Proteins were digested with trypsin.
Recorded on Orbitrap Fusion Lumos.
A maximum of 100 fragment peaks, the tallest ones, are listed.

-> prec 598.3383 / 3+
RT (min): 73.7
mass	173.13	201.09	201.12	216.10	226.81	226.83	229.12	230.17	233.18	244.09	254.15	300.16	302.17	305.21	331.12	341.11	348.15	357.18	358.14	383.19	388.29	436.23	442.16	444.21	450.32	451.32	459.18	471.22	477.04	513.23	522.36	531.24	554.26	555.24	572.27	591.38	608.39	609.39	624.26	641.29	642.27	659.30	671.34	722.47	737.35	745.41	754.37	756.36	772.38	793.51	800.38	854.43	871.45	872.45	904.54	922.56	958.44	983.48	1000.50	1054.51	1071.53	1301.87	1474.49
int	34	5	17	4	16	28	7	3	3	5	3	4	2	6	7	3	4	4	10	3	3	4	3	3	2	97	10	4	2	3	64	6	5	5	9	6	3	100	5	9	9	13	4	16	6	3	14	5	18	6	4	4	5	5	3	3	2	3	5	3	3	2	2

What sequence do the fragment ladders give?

A precursor at m/z 598.3383 with charge 3+ means a neutral mass of 1791.993 Da.

y series (read from the C-terminus; start 19.018, water plus a proton):
y1 451.32: +432.30 = K(+304.21)
y2 522.36: +71.04 = A
y3 609.39: +87.03 = S
y4 722.47: +113.08 = L/I
y5 793.51: +71.04 = A
y6 922.56: +129.05 = E
Difference between MH+ and the last y ion: 870.44 = an unread stretch

b ladder (N-terminus first), start = proton (1.007):
b2 201.12: +200.11 = possibly L/I + S, or T + V
b3 302.17: +101.05 = T
b5 531.24: +229.07 = possibly D + N
b6 659.30: +128.06 = Q
b7 772.38: +113.08 = L/I
b8 871.45: +99.07 = V
b9 1000.50: +129.05 = E
b10 1071.53: +71.03 = A

These steps get as far as (200.11 Da)T(229.07 Da)QLVEALSAK[+304.2071], leaving the gaps open. I and L are not distinguished.

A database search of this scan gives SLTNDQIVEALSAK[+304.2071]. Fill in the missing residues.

SL accounts for the 200.11 gap (calc. 200.116).
ND accounts for the 229.07 gap (calc. 229.070).
The peptide's calculated mass is 1791.990 Da.

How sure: confident, 99%
Ions assigned: 173.13 -> a2, 201.09 -> int(EA), 201.12 -> b2, 216.10 -> int(TN), 229.12 -> int(VE), 244.09 -> int(DQ), 300.16 -> int(VEA), 302.17 -> b3, 305.21 -> cleaved tag, 331.12 -> int(TND), 357.18 -> int(DQI), 358.14 -> int(NDQ), 444.21 -> int(LTND), 451.32 -> y1, 459.18 -> int(TNDQ), 471.22 -> int(NDQI), 513.23 -> b5-H2O, 522.36 -> y2, 531.24 -> b5, 591.38 -> y3-H2O, 609.39 -> y3, 641.29 -> b6-H2O, 642.27 -> b6-NH3, 659.30 -> b6, 722.47 -> y4, 754.37 -> b7-H2O, 772.38 -> b7, 793.51 -> y5, 854.43 -> b8-NH3, 871.45 -> b8, 872.45 -> b8 isotope, 904.54 -> y6-H2O, 922.56 -> y6, 983.48 -> b9-NH3, 1000.50 -> b9, 1054.51 -> b10-NH3, 1071.53 -> b10